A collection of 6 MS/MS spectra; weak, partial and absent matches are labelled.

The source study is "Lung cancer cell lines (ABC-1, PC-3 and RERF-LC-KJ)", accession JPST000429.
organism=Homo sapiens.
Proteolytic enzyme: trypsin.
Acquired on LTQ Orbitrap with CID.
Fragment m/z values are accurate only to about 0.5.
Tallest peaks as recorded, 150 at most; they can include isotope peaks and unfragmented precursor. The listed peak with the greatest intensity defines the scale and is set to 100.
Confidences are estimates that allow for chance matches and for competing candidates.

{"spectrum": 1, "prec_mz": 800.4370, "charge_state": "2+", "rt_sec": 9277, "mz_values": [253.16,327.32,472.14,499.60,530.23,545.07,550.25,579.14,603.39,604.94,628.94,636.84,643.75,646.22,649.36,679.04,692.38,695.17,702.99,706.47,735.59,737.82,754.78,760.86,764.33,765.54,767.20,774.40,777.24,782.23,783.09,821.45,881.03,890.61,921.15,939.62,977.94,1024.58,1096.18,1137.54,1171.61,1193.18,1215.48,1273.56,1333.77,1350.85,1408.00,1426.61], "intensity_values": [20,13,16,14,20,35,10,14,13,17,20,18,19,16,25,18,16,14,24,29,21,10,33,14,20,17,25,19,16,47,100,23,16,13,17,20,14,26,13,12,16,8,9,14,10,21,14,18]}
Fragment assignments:
b5: 545.07
b2-17: 253.16
b8: 774.40
y14-17: 1426.61
b6: 646.22
y12: 1273.56
b12: 1215.48
Assignment: RIGSMTGAEQALLPR
Confidence: 0.90
Alternatives: nothing close
PTMs: none; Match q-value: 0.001; Neutral mass: 1598.859 Da

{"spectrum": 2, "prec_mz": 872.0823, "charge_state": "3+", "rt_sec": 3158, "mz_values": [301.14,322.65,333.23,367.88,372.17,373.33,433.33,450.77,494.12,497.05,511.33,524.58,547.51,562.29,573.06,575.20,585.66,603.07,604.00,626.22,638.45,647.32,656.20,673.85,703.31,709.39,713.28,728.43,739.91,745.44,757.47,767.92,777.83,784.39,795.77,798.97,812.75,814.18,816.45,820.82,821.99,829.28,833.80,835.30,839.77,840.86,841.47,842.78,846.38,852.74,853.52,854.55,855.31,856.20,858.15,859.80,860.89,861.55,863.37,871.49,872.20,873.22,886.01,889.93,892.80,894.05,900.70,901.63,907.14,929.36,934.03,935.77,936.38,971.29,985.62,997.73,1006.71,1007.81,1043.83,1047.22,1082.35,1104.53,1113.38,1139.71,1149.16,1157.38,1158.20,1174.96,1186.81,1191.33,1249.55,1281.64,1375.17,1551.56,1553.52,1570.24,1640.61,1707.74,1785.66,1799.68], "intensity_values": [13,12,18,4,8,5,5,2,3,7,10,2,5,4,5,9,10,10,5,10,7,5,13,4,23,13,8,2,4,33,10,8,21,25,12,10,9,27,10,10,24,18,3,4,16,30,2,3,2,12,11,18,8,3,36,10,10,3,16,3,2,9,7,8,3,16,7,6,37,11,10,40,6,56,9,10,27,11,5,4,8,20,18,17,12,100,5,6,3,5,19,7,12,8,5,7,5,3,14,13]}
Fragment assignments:
b24^2+: 1157.38
y20^2+: 971.29
y19^2+: 935.77
y18^2+: 907.14
b18^2+ or y17^2+: 858.15
y15^2+: 745.44
y21^2+: 1006.71
b17^2+ or b9-18: 784.39
b14-18: 1249.55
y8: 829.28
b19: 1785.66
b7-18: 656.20
y3: 301.14
b6: 603.07
a6: 575.20
y4: 372.17
b6 isotope: 604.00
Assignment: TEDSGLAAGPPEAAGENFAPC[+71.0371]SVAPGK
Confidence: 0.90
Alternatives: nothing close
Neutral mass: 2613.225 Da

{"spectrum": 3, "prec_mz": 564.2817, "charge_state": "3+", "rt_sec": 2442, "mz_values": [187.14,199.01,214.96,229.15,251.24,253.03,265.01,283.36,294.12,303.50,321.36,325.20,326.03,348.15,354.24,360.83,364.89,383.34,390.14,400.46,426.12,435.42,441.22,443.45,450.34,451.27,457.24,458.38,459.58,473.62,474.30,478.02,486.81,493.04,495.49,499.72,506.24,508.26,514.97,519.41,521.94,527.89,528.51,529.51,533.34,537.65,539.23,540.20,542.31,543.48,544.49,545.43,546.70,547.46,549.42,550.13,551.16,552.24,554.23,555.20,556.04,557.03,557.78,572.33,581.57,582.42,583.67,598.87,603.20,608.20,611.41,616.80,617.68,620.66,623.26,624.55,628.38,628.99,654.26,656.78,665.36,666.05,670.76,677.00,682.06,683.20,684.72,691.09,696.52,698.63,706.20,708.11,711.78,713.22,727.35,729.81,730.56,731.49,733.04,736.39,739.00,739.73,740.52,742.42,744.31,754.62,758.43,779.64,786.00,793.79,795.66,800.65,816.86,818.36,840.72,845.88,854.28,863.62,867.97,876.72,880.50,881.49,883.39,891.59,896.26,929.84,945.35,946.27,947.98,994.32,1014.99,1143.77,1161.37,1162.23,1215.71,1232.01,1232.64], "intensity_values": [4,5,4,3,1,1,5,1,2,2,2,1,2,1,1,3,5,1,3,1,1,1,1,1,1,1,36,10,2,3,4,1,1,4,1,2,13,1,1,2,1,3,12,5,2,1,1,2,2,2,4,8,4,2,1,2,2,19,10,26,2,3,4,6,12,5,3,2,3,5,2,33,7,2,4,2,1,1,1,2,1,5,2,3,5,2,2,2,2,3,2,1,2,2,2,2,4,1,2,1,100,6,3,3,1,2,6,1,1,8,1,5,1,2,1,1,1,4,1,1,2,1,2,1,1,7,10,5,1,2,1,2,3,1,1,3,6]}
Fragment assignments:
y4: 457.24
y10^2+: 555.20
y5: 528.51
y4 isotope: 458.38
a6: 554.23
y5 isotope: 529.51
b13^2+: 682.06
Assignment: MPPAQGYEFAAAKGPR
Confidence: 0.98
Alternatives: nothing close
PTMs: none; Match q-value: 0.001; Neutral mass: 1689.823 Da

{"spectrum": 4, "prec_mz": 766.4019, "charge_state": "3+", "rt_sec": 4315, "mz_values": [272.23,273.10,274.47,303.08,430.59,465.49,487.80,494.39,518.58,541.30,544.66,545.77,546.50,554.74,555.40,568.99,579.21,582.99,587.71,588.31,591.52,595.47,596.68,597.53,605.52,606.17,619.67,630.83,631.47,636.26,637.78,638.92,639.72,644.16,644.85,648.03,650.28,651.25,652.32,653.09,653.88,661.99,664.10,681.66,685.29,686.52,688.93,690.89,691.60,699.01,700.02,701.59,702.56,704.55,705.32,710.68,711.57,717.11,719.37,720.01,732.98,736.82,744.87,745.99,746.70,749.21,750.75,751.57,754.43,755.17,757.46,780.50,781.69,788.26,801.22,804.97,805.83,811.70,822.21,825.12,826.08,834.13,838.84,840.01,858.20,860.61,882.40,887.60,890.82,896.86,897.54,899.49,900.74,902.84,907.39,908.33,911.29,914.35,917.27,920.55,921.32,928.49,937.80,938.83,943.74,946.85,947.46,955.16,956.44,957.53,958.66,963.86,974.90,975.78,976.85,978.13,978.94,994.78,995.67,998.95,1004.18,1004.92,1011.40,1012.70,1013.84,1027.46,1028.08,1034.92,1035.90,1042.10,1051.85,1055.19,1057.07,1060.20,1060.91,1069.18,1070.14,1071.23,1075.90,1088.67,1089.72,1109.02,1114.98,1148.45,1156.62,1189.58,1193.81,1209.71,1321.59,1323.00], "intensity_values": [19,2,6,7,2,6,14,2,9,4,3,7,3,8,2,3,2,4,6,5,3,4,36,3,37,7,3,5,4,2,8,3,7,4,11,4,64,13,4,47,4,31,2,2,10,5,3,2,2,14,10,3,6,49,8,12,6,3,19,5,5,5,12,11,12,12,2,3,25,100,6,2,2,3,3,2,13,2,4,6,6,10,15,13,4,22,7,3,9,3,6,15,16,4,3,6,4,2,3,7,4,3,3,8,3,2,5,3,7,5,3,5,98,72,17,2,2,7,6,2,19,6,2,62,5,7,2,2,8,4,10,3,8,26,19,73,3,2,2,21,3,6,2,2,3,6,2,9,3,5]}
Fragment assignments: no assignments
Assignment: none found
Neutral mass: 2296.184 Da

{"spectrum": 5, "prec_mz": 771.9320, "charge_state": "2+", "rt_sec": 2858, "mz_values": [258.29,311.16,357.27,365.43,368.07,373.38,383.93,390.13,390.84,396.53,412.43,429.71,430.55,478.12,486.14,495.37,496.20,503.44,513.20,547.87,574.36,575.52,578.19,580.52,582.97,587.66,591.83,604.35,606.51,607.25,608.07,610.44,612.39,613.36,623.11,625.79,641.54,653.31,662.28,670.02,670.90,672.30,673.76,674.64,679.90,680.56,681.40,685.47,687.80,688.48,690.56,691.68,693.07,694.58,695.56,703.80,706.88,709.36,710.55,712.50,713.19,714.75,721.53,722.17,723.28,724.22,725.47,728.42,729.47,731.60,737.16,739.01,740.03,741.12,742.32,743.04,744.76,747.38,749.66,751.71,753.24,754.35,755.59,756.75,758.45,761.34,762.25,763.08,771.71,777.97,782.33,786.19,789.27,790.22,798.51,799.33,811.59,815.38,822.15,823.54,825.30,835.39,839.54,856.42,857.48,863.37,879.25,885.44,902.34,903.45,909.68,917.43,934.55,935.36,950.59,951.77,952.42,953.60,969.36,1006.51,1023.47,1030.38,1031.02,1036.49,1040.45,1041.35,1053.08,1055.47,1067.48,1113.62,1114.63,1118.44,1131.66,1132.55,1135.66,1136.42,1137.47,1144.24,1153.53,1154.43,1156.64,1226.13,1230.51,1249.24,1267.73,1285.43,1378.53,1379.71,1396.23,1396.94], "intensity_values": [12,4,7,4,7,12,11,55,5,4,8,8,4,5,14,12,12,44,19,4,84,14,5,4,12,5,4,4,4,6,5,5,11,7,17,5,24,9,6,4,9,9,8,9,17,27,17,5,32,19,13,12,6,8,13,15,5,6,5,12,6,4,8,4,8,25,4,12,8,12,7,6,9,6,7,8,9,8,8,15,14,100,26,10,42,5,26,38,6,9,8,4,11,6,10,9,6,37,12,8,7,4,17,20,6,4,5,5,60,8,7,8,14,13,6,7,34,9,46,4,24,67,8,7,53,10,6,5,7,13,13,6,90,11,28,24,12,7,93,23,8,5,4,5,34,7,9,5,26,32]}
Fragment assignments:
b5: 574.36
b7: 758.45
precursor-18^2+: 763.08
b12: 1267.73
b13: 1396.94
b10-18: 1023.47
y6: 688.48
y12^2+: 679.90
b5 isotope: 575.52
b6-18: 653.31
Assignment: LAFNQPSPVSLLEK
Confidence: 0.90
Alternatives: nothing close
PTMs: none; Neutral mass: 1541.849 Da

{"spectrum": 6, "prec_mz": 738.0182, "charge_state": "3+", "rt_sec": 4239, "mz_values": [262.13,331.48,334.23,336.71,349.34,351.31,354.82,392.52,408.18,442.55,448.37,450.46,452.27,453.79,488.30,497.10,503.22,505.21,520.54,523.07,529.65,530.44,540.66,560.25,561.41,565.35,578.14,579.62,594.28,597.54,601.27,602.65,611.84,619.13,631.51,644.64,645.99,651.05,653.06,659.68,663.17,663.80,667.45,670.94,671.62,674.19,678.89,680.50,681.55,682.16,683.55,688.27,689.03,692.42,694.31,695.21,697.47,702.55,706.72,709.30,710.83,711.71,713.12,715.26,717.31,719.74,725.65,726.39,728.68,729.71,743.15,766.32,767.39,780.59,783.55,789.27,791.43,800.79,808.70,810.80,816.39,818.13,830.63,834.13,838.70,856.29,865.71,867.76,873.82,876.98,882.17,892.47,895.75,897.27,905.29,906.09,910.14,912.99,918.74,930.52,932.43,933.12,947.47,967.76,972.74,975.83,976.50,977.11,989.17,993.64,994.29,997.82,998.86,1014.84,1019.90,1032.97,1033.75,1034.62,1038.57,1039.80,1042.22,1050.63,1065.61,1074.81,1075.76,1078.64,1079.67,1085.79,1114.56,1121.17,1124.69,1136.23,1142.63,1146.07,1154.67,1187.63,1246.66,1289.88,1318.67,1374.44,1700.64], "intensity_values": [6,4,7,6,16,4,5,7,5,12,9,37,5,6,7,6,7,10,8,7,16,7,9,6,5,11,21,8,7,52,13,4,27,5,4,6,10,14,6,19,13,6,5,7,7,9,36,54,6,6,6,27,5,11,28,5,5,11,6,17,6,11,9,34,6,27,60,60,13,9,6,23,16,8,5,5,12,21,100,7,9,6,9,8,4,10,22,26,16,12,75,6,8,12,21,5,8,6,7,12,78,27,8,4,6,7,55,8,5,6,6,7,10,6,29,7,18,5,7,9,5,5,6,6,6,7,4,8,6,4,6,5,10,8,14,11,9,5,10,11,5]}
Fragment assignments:
b13^2+: 808.70
b15^2+: 932.43
b14^2+: 882.17
y6: 725.65
y5: 597.54
y4: 450.46
b11-18^2+: 678.89
b17^2+: 1019.90
b11^2+: 688.27
y14-18^2+: 865.71
b9^2+: 578.14
b10^2+: 659.68
y3: 349.34
b9: 1154.67
b8: 1039.80
b6: 780.59
b8^2+: 520.54
y8: 895.75
y16^2+: 993.64
y11^2+: 653.06
y7: 838.70
Assignment: LLTHWEQMDYGLQFTSSR
Confidence: 0.90
Alternatives: nothing close
PTMs: none; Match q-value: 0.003; Neutral mass: 2211.033 Da